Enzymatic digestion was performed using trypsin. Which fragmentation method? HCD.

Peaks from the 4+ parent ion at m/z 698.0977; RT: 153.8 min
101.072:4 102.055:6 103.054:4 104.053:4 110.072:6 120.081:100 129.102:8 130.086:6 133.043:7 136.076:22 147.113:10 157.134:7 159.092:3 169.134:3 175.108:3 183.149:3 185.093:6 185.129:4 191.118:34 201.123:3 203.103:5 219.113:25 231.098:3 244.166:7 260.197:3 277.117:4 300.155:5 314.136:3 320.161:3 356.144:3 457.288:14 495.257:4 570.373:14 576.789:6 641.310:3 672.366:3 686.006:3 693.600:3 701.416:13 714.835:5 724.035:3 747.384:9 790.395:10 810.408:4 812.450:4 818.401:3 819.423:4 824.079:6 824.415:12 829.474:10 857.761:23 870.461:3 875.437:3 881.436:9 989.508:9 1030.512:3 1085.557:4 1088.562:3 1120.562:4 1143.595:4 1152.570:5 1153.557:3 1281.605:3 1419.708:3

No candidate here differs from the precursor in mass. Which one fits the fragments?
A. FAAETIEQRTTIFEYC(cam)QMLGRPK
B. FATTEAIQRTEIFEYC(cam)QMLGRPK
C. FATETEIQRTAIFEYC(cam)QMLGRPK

B, peptide FATTEAIQRTEIFEYC(cam)QMLGRPK. Matched fragment ions of the b and y series: 17 for A, 23 for B and 21 for C.

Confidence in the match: 0.99
Fragment assignments:
120.081  F immonium
191.118  a2
219.113  b2
857.761  y21 3+
136.076  Y immonium
570.373  y5
457.288  y4
701.416  y6
824.415  y20 3+ isotope
790.395  y19 3+
829.474  y7
147.113  y1
747.384  y18 3+
881.436  y22 3+
989.508  y8
129.102  y1-H2O
157.134  int AI-CO
133.043  C(cam) immonium
244.166  y2
102.055  E immonium
824.079  y20 3+
185.093  int TT-H2O
576.789  y9 2+
130.086  y1-NH3
203.103  int TT
714.835  y11 2+
1152.570  y9
495.257  y8 2+
810.408  b14-H2O 2+
812.450  y7-NH3
277.117  int FE
819.423  b14 2+
185.129  int AI
104.053  M immonium
101.072  Q immonium
1120.562  y18 2+
693.600  p-H2O 4+
231.098  int TE
320.161  b3
175.108  int TT-CO
1281.605  y10
641.310  y10 2+
686.006  y16 3+